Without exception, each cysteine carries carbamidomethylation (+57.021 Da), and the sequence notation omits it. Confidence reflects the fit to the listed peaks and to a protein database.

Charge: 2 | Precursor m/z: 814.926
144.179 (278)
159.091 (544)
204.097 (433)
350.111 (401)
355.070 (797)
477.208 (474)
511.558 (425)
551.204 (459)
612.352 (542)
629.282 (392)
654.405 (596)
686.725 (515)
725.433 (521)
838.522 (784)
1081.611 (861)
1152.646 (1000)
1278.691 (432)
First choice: WIGLLAALGEGAWSAN, 0.90
PTMs: none
Chemical formula: C76H113N19O21
Calculated mass: 1627.8358 Da
Explained intensity: 55%
Cleavages seen: 6 of 15
Species: Ferrimicrobium acidiphilum
Peptide ends: one end was not made by the enzyme
Residues the ladder does not order: W1-A6, G9-G11, W13-S14, A15-N16
Labelled peaks:
ion	m/z
imm. W	159.09
y2	204.10
y4	477.21
b6	654.41
b7	725.43
b8	838.52
b11	1081.61
b12	1152.65

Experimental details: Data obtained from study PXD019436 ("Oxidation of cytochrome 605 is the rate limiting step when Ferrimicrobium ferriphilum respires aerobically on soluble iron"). Organism(s): Ferrimicrobium acidiphilum DSM 19497. enzyme=trypsin. Precursors were fragmented using HCD; instrument: Orbitrap Fusion.